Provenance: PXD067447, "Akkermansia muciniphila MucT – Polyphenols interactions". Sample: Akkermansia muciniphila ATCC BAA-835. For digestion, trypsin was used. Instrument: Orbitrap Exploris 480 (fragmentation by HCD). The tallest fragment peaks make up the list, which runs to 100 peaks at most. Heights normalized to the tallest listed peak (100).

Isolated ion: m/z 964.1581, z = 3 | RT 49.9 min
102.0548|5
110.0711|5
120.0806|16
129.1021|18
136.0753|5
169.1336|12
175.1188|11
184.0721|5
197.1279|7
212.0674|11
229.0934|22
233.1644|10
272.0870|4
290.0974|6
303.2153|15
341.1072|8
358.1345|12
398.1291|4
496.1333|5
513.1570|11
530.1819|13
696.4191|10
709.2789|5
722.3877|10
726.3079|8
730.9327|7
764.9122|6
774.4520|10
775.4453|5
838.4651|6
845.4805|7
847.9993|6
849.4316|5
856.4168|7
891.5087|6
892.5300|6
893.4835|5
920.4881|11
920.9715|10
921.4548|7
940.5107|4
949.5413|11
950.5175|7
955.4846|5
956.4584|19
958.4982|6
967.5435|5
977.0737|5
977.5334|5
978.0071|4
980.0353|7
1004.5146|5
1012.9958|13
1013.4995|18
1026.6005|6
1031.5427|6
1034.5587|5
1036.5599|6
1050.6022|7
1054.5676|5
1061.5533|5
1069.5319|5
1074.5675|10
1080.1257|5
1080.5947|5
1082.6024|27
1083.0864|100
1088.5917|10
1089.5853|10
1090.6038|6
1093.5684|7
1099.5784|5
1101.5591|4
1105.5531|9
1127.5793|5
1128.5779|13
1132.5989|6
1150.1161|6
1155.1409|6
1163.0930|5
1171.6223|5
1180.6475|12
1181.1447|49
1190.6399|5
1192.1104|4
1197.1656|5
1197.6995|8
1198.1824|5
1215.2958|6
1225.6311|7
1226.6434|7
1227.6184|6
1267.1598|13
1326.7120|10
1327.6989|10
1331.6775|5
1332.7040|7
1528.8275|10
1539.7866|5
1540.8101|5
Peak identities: 175.1188 y1, 774.4520 y6, 845.4805 y7, 1088.5917 y9, 1225.6311 y10, 1326.7120 y11, 1540.8101 y13, 920.4881 y16^2+, 978.0071 y17^2+, 1034.5587 y18^2+, 1083.0864 y19^2+, 1132.5989 y20^2+, 1181.1447 y21^2+, 1267.1598 y23^2+, 1331.6775 y24^2+, 229.0934 b2, 358.1345 b3, 530.1819 b5, 726.3079 b7, 1074.5675 y19-NH3^2+, 212.0674 b2-NH3, 341.1072 b3-NH3, 398.1291 b4-NH3, 513.1570 b5-NH3, 709.2789 b7-NH3, 921.4548 b18-H2O^2+, 169.1336 int. PV-CO, 197.1279 int. PV, 102.0548 Imm-E, 110.0711 Imm-H, 120.0806 Imm-F, 1089.5853 y9 isotope, 1226.6434 y10 isotope
Proposed peptide: NNEGDPVPLDSVIN(deam)VTHGWAPEFLIR 0.80